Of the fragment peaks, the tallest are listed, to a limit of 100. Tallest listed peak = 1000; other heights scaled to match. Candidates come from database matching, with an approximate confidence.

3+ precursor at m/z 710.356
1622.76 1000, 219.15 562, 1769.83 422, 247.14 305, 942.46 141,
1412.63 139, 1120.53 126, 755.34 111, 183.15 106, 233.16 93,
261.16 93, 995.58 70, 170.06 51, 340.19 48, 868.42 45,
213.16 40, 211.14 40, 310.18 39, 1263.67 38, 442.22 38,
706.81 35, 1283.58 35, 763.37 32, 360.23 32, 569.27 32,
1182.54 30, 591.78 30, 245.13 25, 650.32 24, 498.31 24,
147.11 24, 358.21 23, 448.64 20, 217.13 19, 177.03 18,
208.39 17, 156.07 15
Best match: FVIFPIEYHDIWQMYK (very high)
Modifications: none
Formula: C106H145N21O24S
Matched intensity: 86%
Backbone bonds with an ion: 12 of 15
Taxon: Homo sapiens
Ion assignments: y1 (147.11), internal PI-CO (183.15), internal PI (211.14), internal VI (213.16), internal FP-CO (217.13), a2 (219.15), internal IF-CO (233.16), internal FP (245.13), b2 (247.14), internal IF (261.16), y2 (310.18), internal PIE (340.19), b3 (360.23), y4 (569.27), y10^2 (706.81), y5 (755.34), y11^2 (763.37), y6 (868.42), y8 (1120.53), y9 (1283.58), y10 (1412.63), y12 (1622.76), y13 (1769.83)

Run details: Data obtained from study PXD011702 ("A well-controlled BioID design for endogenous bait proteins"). In terms of species, the sample is from Homo sapiens. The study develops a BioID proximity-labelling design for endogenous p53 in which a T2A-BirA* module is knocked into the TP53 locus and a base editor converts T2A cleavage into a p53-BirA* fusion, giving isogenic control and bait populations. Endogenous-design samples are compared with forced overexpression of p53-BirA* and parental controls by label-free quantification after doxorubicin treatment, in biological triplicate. Experimental condition: strain: HCT116; material: cells; treatment: doxorubicin and biotin; dose: doxorubicin 1 µM; biotin 50 µM; time: 24 h; medium: McCoy's 5A with dialyzed FBS; extract: streptavidin enrichment of biotinylated proteins. For digestion, trypsin was used. Measured on Q Exactive. The peak lists were processed by MaxQuant, which moves fragments of known charge to their 1+ m/z.